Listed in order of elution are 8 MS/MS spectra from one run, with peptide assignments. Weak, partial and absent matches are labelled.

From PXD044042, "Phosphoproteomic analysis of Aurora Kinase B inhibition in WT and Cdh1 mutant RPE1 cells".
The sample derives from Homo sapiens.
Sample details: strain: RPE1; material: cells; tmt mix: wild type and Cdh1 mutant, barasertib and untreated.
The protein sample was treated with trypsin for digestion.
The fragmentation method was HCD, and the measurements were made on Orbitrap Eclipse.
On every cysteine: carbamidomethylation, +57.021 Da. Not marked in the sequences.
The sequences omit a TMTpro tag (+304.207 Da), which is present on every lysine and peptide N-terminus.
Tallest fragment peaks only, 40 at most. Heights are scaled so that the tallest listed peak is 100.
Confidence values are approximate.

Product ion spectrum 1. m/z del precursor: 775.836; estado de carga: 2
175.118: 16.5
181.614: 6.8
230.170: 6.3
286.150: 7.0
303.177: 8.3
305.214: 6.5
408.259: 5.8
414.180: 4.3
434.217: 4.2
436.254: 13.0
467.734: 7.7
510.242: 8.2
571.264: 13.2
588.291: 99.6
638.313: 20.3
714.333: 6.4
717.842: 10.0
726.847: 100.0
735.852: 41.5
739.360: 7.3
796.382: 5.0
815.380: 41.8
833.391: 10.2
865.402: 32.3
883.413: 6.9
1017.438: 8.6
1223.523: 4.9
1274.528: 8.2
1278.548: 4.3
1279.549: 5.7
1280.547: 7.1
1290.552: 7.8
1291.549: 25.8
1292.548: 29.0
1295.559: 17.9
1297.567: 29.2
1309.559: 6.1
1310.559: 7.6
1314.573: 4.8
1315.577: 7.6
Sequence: MSDTGS[+79.9663]PGMQR
Probability correct: 99%
Calculated mass: 1549.6591 Da | From protein: Kinesin-like protein KIF1B (KIF1B, O60333) | Organism: Homo sapiens
Interpreted peaks:
175.118: 16.5 "y1"
181.614: 6.8 "unknown"
230.170: 6.3 "unknown"
286.150: 7.0 "y2-17"
303.177: 8.3 "y2"
305.214: 6.5 "intact tag"
408.259: 5.8 "a1"
414.180: 4.3 "int. PGMQ"
434.217: 4.2 "y3"
436.254: 13.0 "b1"
467.734: 7.7 "unknown"
510.242: 8.2 "unknown"
571.264: 13.2 "y5-17"
588.291: 99.6 "y5"
638.313: 20.3 "b3"
714.333: 6.4 "y7-98"
717.842: 10.0 "unknown"
726.847: 100.0 "p-98^2"
735.852: 41.5 "unknown"
739.360: 7.3 "b4"
796.382: 5.0 "b5"
815.380: 41.8 "y8-98"
833.391: 10.2 "unknown"
865.402: 32.3 "b6-98"
883.413: 6.9 "unknown"
1017.438: 8.6 "y10-98"
1223.523: 4.9 "unknown"
1274.528: 8.2 "unknown"
1278.548: 4.3 "unknown"
1279.549: 5.7 "unknown"
1280.547: 7.1 "unknown"
1290.552: 7.8 "unknown"
1291.549: 25.8 "unknown"
1292.548: 29.0 "unknown"
1295.559: 17.9 "unknown"
1297.567: 29.2 "unknown"
1309.559: 6.1 "unknown"
1310.559: 7.6 "unknown"
1314.573: 4.8 "unknown"
1315.577: 7.6 "unknown"

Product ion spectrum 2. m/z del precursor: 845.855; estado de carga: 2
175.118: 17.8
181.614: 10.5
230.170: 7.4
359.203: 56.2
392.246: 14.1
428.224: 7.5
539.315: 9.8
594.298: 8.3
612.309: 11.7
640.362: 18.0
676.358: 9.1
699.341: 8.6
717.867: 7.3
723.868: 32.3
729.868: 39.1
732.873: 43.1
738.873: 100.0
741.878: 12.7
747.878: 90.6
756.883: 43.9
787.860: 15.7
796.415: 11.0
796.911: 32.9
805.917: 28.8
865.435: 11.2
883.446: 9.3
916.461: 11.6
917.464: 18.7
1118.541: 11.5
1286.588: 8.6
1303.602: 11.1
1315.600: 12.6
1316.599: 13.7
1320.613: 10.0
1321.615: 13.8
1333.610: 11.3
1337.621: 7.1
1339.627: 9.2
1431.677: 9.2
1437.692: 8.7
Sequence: SFTSS[+79.9663]SPSS[+79.9663]PSR
Probability correct: 45%
Also possible: SFTS[+79.9663]SSPSS[+79.9663]PSR 45%
From protein: Sorbin and SH3 domain-containing protein 2 (SORBS2, O94875) | Organism: Homo sapiens
Interpreted peaks (best match):
175.118: 17.8 "y1"
181.614: 10.5 "unknown"
230.170: 7.4 "unknown"
359.203: 56.2 "y3"
392.246: 14.1 "b1"
428.224: 7.5 "y4-98"
539.315: 9.8 "b2"
594.298: 8.3 "unknown"
612.309: 11.7 "y6-98"
640.362: 18.0 "b3"
676.358: 9.1 "unknown"
699.341: 8.6 "y7-98"
717.867: 7.3 "unknown"
723.868: 32.3 "unknown"
729.868: 39.1 "unknown"
732.873: 43.1 "unknown"
738.873: 100.0 "unknown"
741.878: 12.7 "unknown"
747.878: 90.6 "unknown"
756.883: 43.9 "unknown"
787.860: 15.7 "unknown"
796.415: 11.0 "b5-98"
796.911: 32.9 "unknown"
805.917: 28.8 "unknown"
865.435: 11.2 "unknown"
883.446: 9.3 "b6-98"
916.461: 11.6 "unknown"
917.464: 18.7 "unknown"
1118.541: 11.5 "unknown"
1286.588: 8.6 "unknown"
1303.602: 11.1 "unknown"
1315.600: 12.6 "unknown"
1316.599: 13.7 "unknown"
1320.613: 10.0 "unknown"
1321.615: 13.8 "unknown"
1333.610: 11.3 "unknown"
1337.621: 7.1 "unknown"
1339.627: 9.2 "unknown"
1431.677: 9.2 "unknown"
1437.692: 8.7 "unknown"

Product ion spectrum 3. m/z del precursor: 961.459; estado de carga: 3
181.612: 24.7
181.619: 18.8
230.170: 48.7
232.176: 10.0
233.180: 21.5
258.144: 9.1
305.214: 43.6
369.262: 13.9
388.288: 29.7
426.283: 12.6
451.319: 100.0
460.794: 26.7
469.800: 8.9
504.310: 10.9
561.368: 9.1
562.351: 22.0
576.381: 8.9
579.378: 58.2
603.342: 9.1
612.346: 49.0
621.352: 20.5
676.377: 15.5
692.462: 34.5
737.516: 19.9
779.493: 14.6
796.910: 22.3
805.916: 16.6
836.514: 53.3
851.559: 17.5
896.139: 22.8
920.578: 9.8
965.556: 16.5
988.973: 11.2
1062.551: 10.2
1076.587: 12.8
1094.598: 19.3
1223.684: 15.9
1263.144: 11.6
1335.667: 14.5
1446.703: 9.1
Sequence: KNS[+79.9663]STDQGS[+79.9663]DEEGSLQK
Probability correct: 65%
Also possible: KNSS[+79.9663]TDQGS[+79.9663]DEEGSLQK 30%
From protein: General transcription factor 3C polypeptide 1 (GTF3C1, Q12789) | Organism: Homo sapiens
Interpreted peaks (best match):
181.612: 24.7 "unknown"
181.619: 18.8 "unknown"
230.170: 48.7 "unknown"
232.176: 10.0 "unknown"
233.180: 21.5 "unknown"
258.144: 9.1 "int. GSL"
305.214: 43.6 "intact tag"
369.262: 13.9 "b1^2"
388.288: 29.7 "unknown"
426.283: 12.6 "b2^2"
451.319: 100.0 "y1"
460.794: 26.7 "b3-98^2"
469.800: 8.9 "unknown"
504.310: 10.9 "b4-98^2"
561.368: 9.1 "y2-18"
562.351: 22.0 "y2-17"
576.381: 8.9 "unknown"
579.378: 58.2 "y2"
603.342: 9.1 "unknown"
612.346: 49.0 "b6-98^2"
621.352: 20.5 "unknown"
676.377: 15.5 "b7-98^2"
692.462: 34.5 "y3"
737.516: 19.9 "b1"
779.493: 14.6 "y4"
796.910: 22.3 "unknown"
805.916: 16.6 "unknown"
836.514: 53.3 "y5"
851.559: 17.5 "b2"
896.139: 22.8 "unknown"
920.578: 9.8 "b3-98"
965.556: 16.5 "y6"
988.973: 11.2 "unknown"
1062.551: 10.2 "unknown"
1076.587: 12.8 "y7-18"
1094.598: 19.3 "y7"
1223.684: 15.9 "b6-98"
1263.144: 11.6 "unknown"
1335.667: 14.5 "y10-98"
1446.703: 9.1 "unknown"

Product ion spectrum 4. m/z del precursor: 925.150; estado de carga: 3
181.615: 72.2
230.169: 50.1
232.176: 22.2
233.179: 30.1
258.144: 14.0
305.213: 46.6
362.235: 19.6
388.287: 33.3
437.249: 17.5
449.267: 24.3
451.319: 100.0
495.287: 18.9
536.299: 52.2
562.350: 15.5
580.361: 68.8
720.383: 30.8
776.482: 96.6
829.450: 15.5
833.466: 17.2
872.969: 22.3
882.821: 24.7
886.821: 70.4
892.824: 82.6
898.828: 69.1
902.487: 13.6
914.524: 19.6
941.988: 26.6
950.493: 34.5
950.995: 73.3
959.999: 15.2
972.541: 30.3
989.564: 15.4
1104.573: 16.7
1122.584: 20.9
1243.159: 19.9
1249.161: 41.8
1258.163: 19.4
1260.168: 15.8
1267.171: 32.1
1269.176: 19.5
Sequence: GSSPSIRPIQGSQGSSS[+79.9663]PVEK
Probability correct: 65%
Also possible: GSSPSIRPIQGSQGSS[+79.9663]SPVEK 10%; GSSPSIRPIQGSQGS[+79.9663]SSPVEK 10%; GSSPSIRPIQGS[+79.9663]QGSSSPVEK 5%
From protein: Ubiquitin carboxyl-terminal hydrolase BAP1 (BAP1, Q92560) | Organism: Homo sapiens
Interpreted peaks (best match):
181.615: 72.2 "unknown"
230.169: 50.1 "unknown"
232.176: 22.2 "unknown"
233.179: 30.1 "unknown"
258.144: 14.0 "unknown"
305.213: 46.6 "intact tag"
362.235: 19.6 "b1"
388.287: 33.3 "unknown"
437.249: 17.5 "unknown"
449.267: 24.3 "b2"
451.319: 100.0 "y1"
495.287: 18.9 "b7^2"
536.299: 52.2 "b3"
562.350: 15.5 "y2-18"
580.361: 68.8 "y2"
720.383: 30.8 "b5"
776.482: 96.6 "y4"
829.450: 15.5 "unknown"
833.466: 17.2 "b6"
872.969: 22.3 "unknown"
882.821: 24.7 "unknown"
886.821: 70.4 "unknown"
892.824: 82.6 "unknown"
898.828: 69.1 "unknown"
902.487: 13.6 "unknown"
914.524: 19.6 "unknown"
941.988: 26.6 "unknown"
950.493: 34.5 "b17-98^2"
950.995: 73.3 "b17-98^2 iso1"
959.999: 15.2 "unknown"
972.541: 30.3 "b7-17"
989.564: 15.4 "b7"
1104.573: 16.7 "unknown"
1122.584: 20.9 "unknown"
1243.159: 19.9 "unknown"
1249.161: 41.8 "unknown"
1258.163: 19.4 "unknown"
1260.168: 15.8 "unknown"
1267.171: 32.1 "unknown"
1269.176: 19.5 "unknown"

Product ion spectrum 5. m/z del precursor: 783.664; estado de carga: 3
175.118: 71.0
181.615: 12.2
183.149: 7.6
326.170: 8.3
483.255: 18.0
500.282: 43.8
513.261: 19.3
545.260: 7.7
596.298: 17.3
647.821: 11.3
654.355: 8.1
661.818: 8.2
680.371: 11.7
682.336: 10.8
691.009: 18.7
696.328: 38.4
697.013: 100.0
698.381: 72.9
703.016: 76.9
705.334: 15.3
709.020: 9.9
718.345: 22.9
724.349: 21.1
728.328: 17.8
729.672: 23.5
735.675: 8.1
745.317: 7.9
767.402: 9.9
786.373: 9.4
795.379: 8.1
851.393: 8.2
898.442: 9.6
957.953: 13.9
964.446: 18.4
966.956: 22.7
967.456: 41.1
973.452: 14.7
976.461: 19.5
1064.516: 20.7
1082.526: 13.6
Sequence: M[+15.9949]S[+79.9663]CFSRPSMS[+79.9663]PTPLDR
Probability correct: 60%
Also possible: M[+15.9949]SCFS[+79.9663]RPSMS[+79.9663]PTPLDR 20%
From protein: Serine/arginine repetitive matrix protein 2 (SRRM2, Q9UQ35) | Organism: Homo sapiens
Interpreted peaks (best match):
175.118: 71.0 "y1"
181.615: 12.2 "unknown"
183.149: 7.6 "unknown"
326.170: 8.3 "int. PLD"
483.255: 18.0 "y4-17"
500.282: 43.8 "y4"
513.261: 19.3 "unknown"
545.260: 7.7 "unknown"
596.298: 17.3 "unknown"
647.821: 11.3 "unknown"
654.355: 8.1 "unknown"
661.818: 8.2 "unknown"
680.371: 11.7 "y6-18"
682.336: 10.8 "unknown"
691.009: 18.7 "unknown"
696.328: 38.4 "unknown"
697.013: 100.0 "unknown"
698.381: 72.9 "y6"
703.016: 76.9 "unknown"
705.334: 15.3 "unknown"
709.020: 9.9 "unknown"
718.345: 22.9 "unknown"
724.349: 21.1 "unknown"
728.328: 17.8 "unknown"
729.672: 23.5 "unknown"
735.675: 8.1 "unknown"
745.317: 7.9 "unknown"
767.402: 9.9 "y7-98"
786.373: 9.4 "unknown"
795.379: 8.1 "unknown"
851.393: 8.2 "unknown"
898.442: 9.6 "y8-98"
957.953: 13.9 "unknown"
964.446: 18.4 "unknown"
966.956: 22.7 "unknown"
967.456: 41.1 "unknown"
973.452: 14.7 "unknown"
976.461: 19.5 "unknown"
1064.516: 20.7 "unknown"
1082.526: 13.6 "y10-98"

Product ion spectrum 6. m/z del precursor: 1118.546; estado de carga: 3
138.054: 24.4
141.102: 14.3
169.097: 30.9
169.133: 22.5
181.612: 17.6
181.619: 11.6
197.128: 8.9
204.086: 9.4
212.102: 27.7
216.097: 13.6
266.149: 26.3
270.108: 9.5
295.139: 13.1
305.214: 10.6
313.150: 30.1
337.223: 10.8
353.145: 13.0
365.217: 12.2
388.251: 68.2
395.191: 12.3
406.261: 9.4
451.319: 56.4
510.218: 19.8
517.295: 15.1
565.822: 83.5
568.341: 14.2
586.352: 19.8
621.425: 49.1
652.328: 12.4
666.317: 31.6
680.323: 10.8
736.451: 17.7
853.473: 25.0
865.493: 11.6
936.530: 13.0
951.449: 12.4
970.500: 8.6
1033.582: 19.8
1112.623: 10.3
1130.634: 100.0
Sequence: T[+79.9663]PTPST[+79.9663]PGDTQPNTPAPVPPAEDGIK
Probability correct: 30%
Also possible: TPT[+79.9663]PST[+79.9663]PGDTQPNTPAPVPPAEDGIK 20%; T[+79.9663]PTPS[+79.9663]TPGDTQPNTPAPVPPAEDGIK 15%; TPT[+79.9663]PS[+79.9663]TPGDTQPNTPAPVPPAEDGIK 10%
Interpreted peaks (best match):
138.054: 24.4 "unknown"
141.102: 14.3 "int. PA-28"
169.097: 30.9 "int. PA"
169.133: 22.5 "int. PV-28"
181.612: 17.6 "unknown"
181.619: 11.6 "unknown"
197.128: 8.9 "int. PV"
204.086: 9.4 "unknown"
212.102: 27.7 "int. PN"
216.097: 13.6 "int. NT"
266.149: 26.3 "int. PAP"
270.108: 9.5 "int. PGD"
295.139: 13.1 "int. PNT-18"
305.214: 10.6 "intact tag"
313.150: 30.1 "int. PNT"
337.223: 10.8 "unknown"
353.145: 13.0 "unknown"
365.217: 12.2 "int. PAPV"
388.251: 68.2 "unknown"
395.191: 12.3 "int. PPAE"
406.261: 9.4 "unknown"
451.319: 56.4 "y1"
510.218: 19.8 "int. PPAED"
517.295: 15.1 "y7^2"
565.822: 83.5 "y8^2"
568.341: 14.2 "unknown"
586.352: 19.8 "b3-98"
621.425: 49.1 "y3"
652.328: 12.4 "unknown"
666.317: 31.6 "b3-18"
680.323: 10.8 "unknown"
736.451: 17.7 "y4"
853.473: 25.0 "unknown"
865.493: 11.6 "y5"
936.530: 13.0 "y6"
951.449: 12.4 "b6-98"
970.500: 8.6 "unknown"
1033.582: 19.8 "y7"
1112.623: 10.3 "y8-18"
1130.634: 100.0 "y8"

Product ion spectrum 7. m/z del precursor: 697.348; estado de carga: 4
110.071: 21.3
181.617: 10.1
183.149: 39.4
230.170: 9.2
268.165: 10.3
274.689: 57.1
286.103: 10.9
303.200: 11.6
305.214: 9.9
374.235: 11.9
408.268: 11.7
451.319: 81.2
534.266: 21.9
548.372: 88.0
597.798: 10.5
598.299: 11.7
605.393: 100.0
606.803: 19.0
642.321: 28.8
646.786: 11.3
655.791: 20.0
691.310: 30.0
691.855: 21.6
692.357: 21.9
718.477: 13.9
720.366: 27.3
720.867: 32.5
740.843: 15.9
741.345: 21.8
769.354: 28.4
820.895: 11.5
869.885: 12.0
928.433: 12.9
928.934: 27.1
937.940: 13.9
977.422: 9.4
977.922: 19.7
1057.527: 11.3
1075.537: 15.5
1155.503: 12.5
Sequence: S[+79.9663]CPETLTHAVGMSESPIGPK
Probability correct: 95%
Calculated mass: 2785.3677 Da | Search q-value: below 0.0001 | From protein: Tensin-3 (TNS3, Q68CZ2) | Organism: Homo sapiens
Interpreted peaks:
110.071: 21.3 "imm(H)"
181.617: 10.1 "unknown"
183.149: 39.4 "unknown"
230.170: 9.2 "unknown"
268.165: 10.3 "int. PIG"
274.689: 57.1 "y2^2"
286.103: 10.9 "unknown"
303.200: 11.6 "y3^2"
305.214: 9.9 "intact tag"
374.235: 11.9 "unknown"
408.268: 11.7 "y5^2"
451.319: 81.2 "y1"
534.266: 21.9 "b2-98"
548.372: 88.0 "y2"
597.798: 10.5 "unknown"
598.299: 11.7 "unknown"
605.393: 100.0 "y3"
606.803: 19.0 "b8-98^2"
642.321: 28.8 "b9-98^2"
646.786: 11.3 "b8-18^2"
655.791: 20.0 "b8^2"
691.310: 30.0 "b9^2"
691.855: 21.6 "b10-98^2"
692.357: 21.9 "b10-98^2 iso1"
718.477: 13.9 "y4"
720.366: 27.3 "b11-98^2"
720.867: 32.5 "b11-98^2 iso1"
740.843: 15.9 "b10^2"
741.345: 21.8 "b10^2 iso1"
769.354: 28.4 "b11^2"
820.895: 11.5 "unknown"
869.885: 12.0 "unknown"
928.433: 12.9 "unknown"
928.934: 27.1 "unknown"
937.940: 13.9 "unknown"
977.422: 9.4 "b15-18^2"
977.922: 19.7 "b15-18^2 iso1"
1057.527: 11.3 "unknown"
1075.537: 15.5 "b7-98"
1155.503: 12.5 "b7-18"

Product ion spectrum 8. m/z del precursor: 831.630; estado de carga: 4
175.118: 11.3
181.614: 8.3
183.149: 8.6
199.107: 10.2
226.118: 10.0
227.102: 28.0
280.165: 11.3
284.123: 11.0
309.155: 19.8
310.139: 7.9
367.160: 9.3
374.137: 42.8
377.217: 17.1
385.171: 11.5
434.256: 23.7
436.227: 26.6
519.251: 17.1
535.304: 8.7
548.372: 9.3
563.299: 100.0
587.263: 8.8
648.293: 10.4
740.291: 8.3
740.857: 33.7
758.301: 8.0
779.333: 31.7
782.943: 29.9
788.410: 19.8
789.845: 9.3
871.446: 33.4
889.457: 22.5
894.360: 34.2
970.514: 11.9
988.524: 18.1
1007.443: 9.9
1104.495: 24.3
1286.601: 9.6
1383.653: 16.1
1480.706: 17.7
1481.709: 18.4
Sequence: EEPQTVPEM[+15.9949]PGETPPLS[+79.9663]PIDMESQER
Probability correct: 99%
Calculated mass: 3322.4947 Da | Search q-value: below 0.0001 | From protein: Transcription factor Jun (JUN, P05412) | Organism: Homo sapiens
Interpreted peaks:
175.118: 11.3 "y1"
181.614: 8.3 "unknown"
183.149: 8.6 "unknown"
199.107: 10.2 "int. TP"
226.118: 10.0 "int. PQ"
227.102: 28.0 "int. EP"
280.165: 11.3 "unknown"
284.123: 11.0 "int. PGE"
309.155: 19.8 "unknown"
310.139: 7.9 "unknown"
367.160: 9.3 "unknown"
374.137: 42.8 "int. PEM[+15.9949]"
377.217: 17.1 "unknown"
385.171: 11.5 "int. PGET"
434.256: 23.7 "b1"
436.227: 26.6 "unknown"
519.251: 17.1 "y4"
535.304: 8.7 "a2"
548.372: 9.3 "unknown"
563.299: 100.0 "b2"
587.263: 8.8 "y10-98^2"
648.293: 10.4 "y5"
740.291: 8.3 "unknown"
740.857: 33.7 "y13-98^2"
758.301: 8.0 "unknown"
779.333: 31.7 "y6"
782.943: 29.9 "unknown"
788.410: 19.8 "b4"
789.845: 9.3 "y13^2"
871.446: 33.4 "b5-18"
889.457: 22.5 "b5"
894.360: 34.2 "y7"
970.514: 11.9 "b6-18"
988.524: 18.1 "b6"
1007.443: 9.9 "y8"
1104.495: 24.3 "y9"
1286.601: 9.6 "y11-98"
1383.653: 16.1 "y12-98"
1480.706: 17.7 "y13-98"
1481.709: 18.4 "y13-98 iso1"